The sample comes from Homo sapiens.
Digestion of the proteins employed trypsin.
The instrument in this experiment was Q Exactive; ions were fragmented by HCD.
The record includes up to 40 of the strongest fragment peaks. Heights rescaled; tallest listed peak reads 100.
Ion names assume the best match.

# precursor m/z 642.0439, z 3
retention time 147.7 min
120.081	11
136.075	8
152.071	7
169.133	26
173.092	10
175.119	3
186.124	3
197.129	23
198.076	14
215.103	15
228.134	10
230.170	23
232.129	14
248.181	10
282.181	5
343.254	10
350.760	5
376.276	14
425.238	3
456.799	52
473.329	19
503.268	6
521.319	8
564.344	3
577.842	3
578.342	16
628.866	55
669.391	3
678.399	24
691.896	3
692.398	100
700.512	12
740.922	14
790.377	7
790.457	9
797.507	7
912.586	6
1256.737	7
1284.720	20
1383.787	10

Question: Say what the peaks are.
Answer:
232.129: y2
343.254: b1
700.512: b2
350.760: b2²⁺
912.586: b4
456.799: b4²⁺
521.319: b5²⁺
578.342: b7²⁺
1284.720: b8
1383.787: b9
692.398: b9²⁺
740.922: b10²⁺
790.457: b11²⁺
215.103: y2-NH3
169.133: int VP-CO
197.129: int VP
228.134: int LN
425.238: int EVPV
230.170: intact tag

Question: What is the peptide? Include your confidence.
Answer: [TMT6plex]-LK[TMT6plex]PDEGGEVPVLNV
Estimated confidence: 99%

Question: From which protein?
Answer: ATP-binding cassette sub-family E member 1 (ABCE1, P61221), residues 396 to 409.

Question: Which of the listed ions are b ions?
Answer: b1, b2, b4, b5, b7, b8, b9, b10 and b11.